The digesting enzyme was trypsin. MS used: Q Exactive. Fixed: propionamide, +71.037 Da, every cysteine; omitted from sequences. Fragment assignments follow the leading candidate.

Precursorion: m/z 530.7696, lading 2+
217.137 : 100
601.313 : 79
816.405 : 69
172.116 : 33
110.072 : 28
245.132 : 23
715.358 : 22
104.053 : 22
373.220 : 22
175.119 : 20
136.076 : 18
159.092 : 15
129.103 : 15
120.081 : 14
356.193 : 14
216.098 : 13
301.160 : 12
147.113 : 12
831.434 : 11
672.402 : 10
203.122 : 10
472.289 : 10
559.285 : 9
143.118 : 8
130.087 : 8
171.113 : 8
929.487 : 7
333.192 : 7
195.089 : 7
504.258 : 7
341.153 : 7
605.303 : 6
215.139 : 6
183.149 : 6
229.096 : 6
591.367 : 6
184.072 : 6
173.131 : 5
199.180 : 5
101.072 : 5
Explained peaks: 175.119 (y_1 +R), 373.220 (y_3 +PT), 504.258 (y_4 +M), 601.313 (y_5 +P), 301.160 (y_5++), 715.358 (y_6 +N), 816.405 (y_7 +T), 929.487 (y_8 +I), 245.132 (b_2 +MI), 356.193 (y_3-NH3), 217.137 (a_2), 215.139 (internal IT), 216.098 (internal TN), 104.053 (Imm-M)
ID: MITNPMPTR
Estimated confidence: high
Elemental formula: C44H77N13O13S2
Calculated monoisotopic mass: 1059.5205 Da
Error: +3.9 ppm
Explained intensity: 60%
Backbone bonds with an ion: 7 of 8
Order taken from the database: P7-T8